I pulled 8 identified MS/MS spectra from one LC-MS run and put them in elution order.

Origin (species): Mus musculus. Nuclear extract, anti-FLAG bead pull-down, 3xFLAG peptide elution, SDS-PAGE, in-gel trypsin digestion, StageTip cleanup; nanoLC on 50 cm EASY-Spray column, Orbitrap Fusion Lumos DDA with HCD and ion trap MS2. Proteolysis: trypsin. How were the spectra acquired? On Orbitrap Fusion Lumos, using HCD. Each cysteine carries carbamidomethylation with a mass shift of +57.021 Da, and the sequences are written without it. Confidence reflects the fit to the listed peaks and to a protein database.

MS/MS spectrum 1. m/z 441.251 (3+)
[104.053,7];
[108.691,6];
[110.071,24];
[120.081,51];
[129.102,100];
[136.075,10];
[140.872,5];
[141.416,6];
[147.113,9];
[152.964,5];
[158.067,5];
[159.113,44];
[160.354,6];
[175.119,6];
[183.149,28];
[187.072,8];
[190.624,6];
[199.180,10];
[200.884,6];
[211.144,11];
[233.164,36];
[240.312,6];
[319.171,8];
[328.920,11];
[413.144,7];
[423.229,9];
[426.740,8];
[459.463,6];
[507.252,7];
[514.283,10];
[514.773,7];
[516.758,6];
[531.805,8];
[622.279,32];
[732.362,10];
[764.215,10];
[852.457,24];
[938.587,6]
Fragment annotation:
mz,ion
104.053,imm M
120.081,imm F
175.119,y1
423.229,y3
426.740,y7²⁺
531.805,y9²⁺
852.457,y7
Possible identities:
- KMIPSVSRTFR (prob. 0.90)
Modified residues: none | Monoisotopic mass: 1320.7336 Da | Protein match: Histone deacetylase 3 (Hdac3, A0A494B9Q7) | Measured neutral mass: 1320.731 Da

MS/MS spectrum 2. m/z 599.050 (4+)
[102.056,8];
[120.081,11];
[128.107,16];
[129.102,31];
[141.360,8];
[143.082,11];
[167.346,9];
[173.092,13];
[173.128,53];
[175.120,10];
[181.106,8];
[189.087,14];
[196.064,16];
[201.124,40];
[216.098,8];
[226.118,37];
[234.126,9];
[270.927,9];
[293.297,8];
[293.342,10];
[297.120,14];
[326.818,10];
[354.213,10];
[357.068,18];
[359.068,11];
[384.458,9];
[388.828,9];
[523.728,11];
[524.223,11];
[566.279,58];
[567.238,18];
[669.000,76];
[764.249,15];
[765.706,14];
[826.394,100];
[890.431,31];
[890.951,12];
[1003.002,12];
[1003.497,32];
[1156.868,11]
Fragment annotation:
mz,ion
102.056,imm E
120.081,imm F
173.128,a2
175.120,y1
189.087,int. TS
201.124,b2
226.118,int. PQ
354.213,int. PQK
669.000,y16³⁺
826.394,y13²⁺
890.431,y14²⁺
1003.002,y16²⁺
Possible identities:
- VTSTPQKPQAEQEENRFTFR (prob. 0.90)
Modified residues: none | Monoisotopic mass: 2392.1771 Da | Protein match: Anaphase-promoting complex subunit 1 (Anapc1, P53995) | Measured neutral mass: 2392.171 Da

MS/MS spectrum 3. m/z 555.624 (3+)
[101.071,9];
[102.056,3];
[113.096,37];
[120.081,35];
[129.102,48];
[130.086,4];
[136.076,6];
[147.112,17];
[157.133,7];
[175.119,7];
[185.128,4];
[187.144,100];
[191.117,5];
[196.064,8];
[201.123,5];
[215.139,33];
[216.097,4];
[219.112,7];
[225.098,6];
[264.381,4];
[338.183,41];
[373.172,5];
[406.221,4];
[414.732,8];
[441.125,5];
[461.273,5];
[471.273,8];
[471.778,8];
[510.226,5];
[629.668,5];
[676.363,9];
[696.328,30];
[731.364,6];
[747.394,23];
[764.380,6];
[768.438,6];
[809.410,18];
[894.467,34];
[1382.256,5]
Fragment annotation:
mz,ion
101.071,imm Q
102.056,imm E
136.076,imm Y
175.119,y1
338.183,y2
373.172,b3
510.226,y4
696.328,y6
809.410,y7
Possible identities:
- KDEKQNLLSVGDYR (prob. 0.90)
Modified residues: none | Monoisotopic mass: 1663.8529 Da | Measured neutral mass: 1663.850 Da

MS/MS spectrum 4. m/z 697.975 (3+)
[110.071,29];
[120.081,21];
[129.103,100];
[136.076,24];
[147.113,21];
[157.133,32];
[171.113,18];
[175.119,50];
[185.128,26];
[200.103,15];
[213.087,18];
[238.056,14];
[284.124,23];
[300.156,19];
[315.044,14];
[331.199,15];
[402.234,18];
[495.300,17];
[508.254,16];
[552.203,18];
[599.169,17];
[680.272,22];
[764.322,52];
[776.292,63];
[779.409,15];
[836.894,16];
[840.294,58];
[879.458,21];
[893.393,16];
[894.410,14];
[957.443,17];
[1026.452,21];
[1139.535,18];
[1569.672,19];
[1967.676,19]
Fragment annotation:
mz,ion
110.071,imm H
120.081,imm F
175.119,y1
508.254,b4
552.203,y4
680.272,y5
776.292,y6-CH4SO
840.294,y6
893.393,b15-NH3²⁺
1026.452,b9
1139.535,b10
Possible identities:
- ELHQFAQDGLICQDM[+15.9949]DR (prob. 0.90)
Modified residues: oxidation on M15 | Monoisotopic mass: 2090.9150 Da | Protein match: Nucleoporin NUP188 (Nup188, Q6ZQH8) | Measured neutral mass: 2090.903 Da

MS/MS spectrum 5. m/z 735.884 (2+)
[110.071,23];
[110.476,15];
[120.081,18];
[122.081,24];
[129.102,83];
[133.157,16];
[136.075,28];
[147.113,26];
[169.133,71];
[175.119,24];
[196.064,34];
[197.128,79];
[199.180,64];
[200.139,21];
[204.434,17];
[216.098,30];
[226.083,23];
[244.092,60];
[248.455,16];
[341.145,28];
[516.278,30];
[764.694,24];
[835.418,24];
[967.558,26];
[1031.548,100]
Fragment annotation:
mz,ion
175.119,y1
216.098,a2
226.083,b2-H2O
244.092,b2
341.145,b3
516.278,y9²⁺
835.418,y7
967.558,y9-CH4SO
1031.548,y9
Possible identities:
- NEPVPVTLAM[+15.9949]VER (prob. 0.90)
Modified residues: oxidation on M10 | Monoisotopic mass: 1469.7548 Da | Protein match: Nucleolar complex protein 2 homolog (Noc2l, Q9WV70) | Measured neutral mass: 1469.753 Da

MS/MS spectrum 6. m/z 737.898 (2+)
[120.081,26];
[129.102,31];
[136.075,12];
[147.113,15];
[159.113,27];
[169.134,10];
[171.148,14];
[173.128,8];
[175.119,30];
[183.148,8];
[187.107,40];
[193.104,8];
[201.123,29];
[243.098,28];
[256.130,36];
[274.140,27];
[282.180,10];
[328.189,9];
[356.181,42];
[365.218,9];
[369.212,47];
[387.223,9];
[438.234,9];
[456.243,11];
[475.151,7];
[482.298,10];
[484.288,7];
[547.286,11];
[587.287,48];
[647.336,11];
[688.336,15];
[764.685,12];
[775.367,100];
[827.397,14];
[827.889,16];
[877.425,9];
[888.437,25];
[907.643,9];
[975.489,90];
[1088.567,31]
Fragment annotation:
mz,ion
159.113,a2
173.128,int. SL-CO
175.119,y1
187.107,b2
201.123,int. SL
256.130,b3-H2O
274.140,b3
369.212,b4-H2O
387.223,b4
482.298,b5-H2O
587.287,y5
688.336,y6
775.367,y7
975.489,y9
1088.567,y10
Possible identities:
- SVSLLSLSTPNSNR (prob. 0.99)
Modified residues: none | Monoisotopic mass: 1473.7787 Da | Protein match: Protein ECT2 (Ect2, Q07139) | Measured neutral mass: 1473.781 Da

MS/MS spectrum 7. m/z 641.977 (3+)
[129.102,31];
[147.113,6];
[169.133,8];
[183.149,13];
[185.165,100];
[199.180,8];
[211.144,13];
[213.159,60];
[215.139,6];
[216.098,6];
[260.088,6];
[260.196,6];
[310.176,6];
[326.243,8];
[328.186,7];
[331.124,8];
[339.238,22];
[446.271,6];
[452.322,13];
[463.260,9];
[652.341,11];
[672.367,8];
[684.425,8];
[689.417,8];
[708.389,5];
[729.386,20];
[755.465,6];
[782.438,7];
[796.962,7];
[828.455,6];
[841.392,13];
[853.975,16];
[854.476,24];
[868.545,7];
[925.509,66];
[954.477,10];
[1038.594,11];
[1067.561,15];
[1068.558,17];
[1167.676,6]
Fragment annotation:
mz,ion
129.102,y1-H2O
147.113,y1
260.196,y2
339.238,b3
463.260,y4-NH3
708.389,y6
Possible identities:
- KLPQEDMCDVVEGYIK (prob. 0.90)
Modified residues: only the fixed ones | Monoisotopic mass: 1922.9118 Da | Protein match: Nucleolar pre-ribosomal-associated protein 1 (Urb1, Q571H0) | Measured neutral mass: 1922.909 Da

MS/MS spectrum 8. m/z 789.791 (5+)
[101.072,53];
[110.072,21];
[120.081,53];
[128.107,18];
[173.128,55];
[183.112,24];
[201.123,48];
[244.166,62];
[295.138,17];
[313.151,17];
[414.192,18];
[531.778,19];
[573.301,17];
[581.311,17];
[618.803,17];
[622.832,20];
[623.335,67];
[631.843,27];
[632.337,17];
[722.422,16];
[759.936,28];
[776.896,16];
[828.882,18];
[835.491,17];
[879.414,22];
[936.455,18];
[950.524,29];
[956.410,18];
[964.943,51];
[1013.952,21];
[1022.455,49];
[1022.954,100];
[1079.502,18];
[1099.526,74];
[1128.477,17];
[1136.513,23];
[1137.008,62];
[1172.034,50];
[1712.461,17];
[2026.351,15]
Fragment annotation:
mz,ion
101.072,imm Q
110.072,imm H
120.081,imm F
173.128,a2
183.112,b2-H2O
201.123,b2
244.166,y2
295.138,int. PNT-H2O
313.151,int. PNT
581.311,b11²⁺
618.803,y10²⁺
622.832,b12-H2O²⁺
623.335,b12-NH3²⁺
631.843,b12²⁺
722.422,b7
828.882,y13²⁺
835.491,b8
879.414,y14²⁺
950.524,b9
964.943,y16²⁺
1013.952,y17-NH3²⁺
1022.455,y17²⁺
1022.954,y17²⁺ 13C
1099.526,y9
1136.513,y19²⁺
1137.008,y19²⁺ 13C
1172.034,y20²⁺
Possible identities:
- VTSAIHLIDPNTLQVADIDGNTFWSHPFNSLCHPK (prob. 0.90)
Modified residues: only the fixed ones | Monoisotopic mass: 3943.9316 Da | Protein match: 60S ribosomal export protein NMD3 (Nmd3, Q99L48) | Measured neutral mass: 3943.919 Da